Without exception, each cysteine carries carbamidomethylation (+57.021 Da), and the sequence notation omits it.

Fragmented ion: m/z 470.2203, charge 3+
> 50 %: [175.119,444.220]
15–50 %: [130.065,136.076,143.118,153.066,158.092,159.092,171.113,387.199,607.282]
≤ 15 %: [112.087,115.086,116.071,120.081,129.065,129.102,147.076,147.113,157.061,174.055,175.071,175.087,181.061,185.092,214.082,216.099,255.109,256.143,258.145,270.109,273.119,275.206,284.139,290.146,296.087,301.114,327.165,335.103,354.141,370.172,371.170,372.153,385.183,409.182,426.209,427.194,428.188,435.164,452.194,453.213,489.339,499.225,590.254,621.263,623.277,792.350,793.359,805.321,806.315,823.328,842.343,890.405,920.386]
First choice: VASSSSPWYGPDR - almost certain
Elemental formula: C62H89N17O21 | Theoretical neutral mass: 1407.6419 Da | Precursor mass error: -2.0 ppm | Residues the ladder does not order: V1-A2, S4-P7
Peak annotations:
m/z 112.087: immonium R-NH3
m/z 136.076: immonium Y
m/z 143.118: a2
m/z 147.076: int. SS-CO
m/z 157.061: int. SS-H2O
m/z 158.092: y1-NH3
m/z 159.092: immonium W
m/z 171.113: b2
m/z 175.071: int. SS
m/z 175.119: y1
m/z 185.092: int. SP
m/z 256.143: int. PW-CO
m/z 258.145: b3
m/z 270.109: int. GPD
m/z 273.119: y2-NH3
m/z 284.139: int. PW
m/z 290.146: y2
m/z 327.165: b4-H2O
m/z 370.172: y3-NH3
m/z 371.170: int. SPW
m/z 387.199: y3
m/z 426.209: y4-H2O
m/z 427.194: y4-NH3
m/z 444.220: y4
m/z 590.254: y5-NH3
m/z 607.282: y5
m/z 793.359: y6

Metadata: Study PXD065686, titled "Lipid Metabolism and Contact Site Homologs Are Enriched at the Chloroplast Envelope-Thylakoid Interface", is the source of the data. The sample was taken from Lathyrus oleraceus. Recorded for this sample: material: chloroplast membrane fraction; extract: sucrose gradient membrane fraction, in-gel tryptic digest. The digest was prepared with trypsin. Run on Orbitrap Eclipse.